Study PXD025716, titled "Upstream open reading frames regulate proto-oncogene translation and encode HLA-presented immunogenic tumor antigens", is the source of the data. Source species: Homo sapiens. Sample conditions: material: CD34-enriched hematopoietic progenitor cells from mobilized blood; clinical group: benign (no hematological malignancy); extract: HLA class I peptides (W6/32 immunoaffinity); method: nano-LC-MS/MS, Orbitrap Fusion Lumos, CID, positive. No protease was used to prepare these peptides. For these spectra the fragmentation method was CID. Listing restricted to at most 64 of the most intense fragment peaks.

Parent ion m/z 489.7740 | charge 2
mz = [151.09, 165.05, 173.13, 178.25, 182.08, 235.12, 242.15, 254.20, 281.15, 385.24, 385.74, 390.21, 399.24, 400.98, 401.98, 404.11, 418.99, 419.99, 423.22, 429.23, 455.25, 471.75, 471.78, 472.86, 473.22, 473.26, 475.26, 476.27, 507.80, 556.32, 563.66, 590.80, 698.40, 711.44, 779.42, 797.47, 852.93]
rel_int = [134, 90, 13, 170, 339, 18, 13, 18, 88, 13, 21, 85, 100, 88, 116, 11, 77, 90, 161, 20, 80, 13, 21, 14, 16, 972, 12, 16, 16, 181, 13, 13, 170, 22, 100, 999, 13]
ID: KALGWAAVY [0.99]
Mods: none; Calculated mass: 977.5335 Da; Error: -0.0 ppm; Intensity explained: 47%; Backbone bonds with an ion: 3 of 8; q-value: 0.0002; Observed mass: 977.533 Da; Residues the ladder does not order: K1-W5
Fragment assignments: {"y1": 182.08, "y2": 281.15, "y4": 423.22, "b5": 556.32, "b7": 698.40, "b8": 797.47, "b8(2+)": 399.24, "int. ALG": 242.15}